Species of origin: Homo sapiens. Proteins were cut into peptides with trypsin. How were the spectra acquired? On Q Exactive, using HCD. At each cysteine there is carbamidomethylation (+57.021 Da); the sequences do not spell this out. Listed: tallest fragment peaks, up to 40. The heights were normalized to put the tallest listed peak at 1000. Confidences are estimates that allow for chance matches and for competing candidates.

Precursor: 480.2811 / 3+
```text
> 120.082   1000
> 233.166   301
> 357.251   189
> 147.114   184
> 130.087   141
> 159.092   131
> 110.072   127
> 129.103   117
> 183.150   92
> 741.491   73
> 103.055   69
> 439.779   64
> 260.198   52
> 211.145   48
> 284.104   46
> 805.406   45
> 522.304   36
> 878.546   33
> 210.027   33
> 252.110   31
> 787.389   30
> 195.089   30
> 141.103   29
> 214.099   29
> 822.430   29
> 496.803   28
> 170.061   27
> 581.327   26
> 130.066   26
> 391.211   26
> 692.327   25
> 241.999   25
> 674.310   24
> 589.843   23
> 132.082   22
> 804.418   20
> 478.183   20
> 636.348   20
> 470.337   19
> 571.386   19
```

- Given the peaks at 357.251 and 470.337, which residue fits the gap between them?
  Delta = 113.086; match: leucine or isoleucine (L/I) (residue mass 113.084).

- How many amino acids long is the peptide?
  12 residues.

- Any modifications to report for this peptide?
  No reportable modification.

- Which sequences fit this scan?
  FIWNHGITLPLK - 99%

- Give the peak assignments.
  110.072 [imm. H] | 120.082 [imm. F] | 129.103 [y1-H2O] | 130.087 [y1-NH3] | 147.114 [y1] | 159.092 [imm. W] | 183.150 [int(LP-CO)] | 195.089 [int(HG)] | 211.145 [int(LP)] | 233.166 [a2] | 252.110 [int(NH)] | 260.198 [y2] | 357.251 [y3] | 439.779 [y8²⁺] | 470.337 [y4] | 496.803 [y9²⁺] | 571.386 [y5] | 581.327 [y10-NH3²⁺] | 589.843 [y10²⁺] | 741.491 [y7] | 878.546 [y8]

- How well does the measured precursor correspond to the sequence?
  The computed m/z is 480.2784; the error is therefore +5.7 ppm.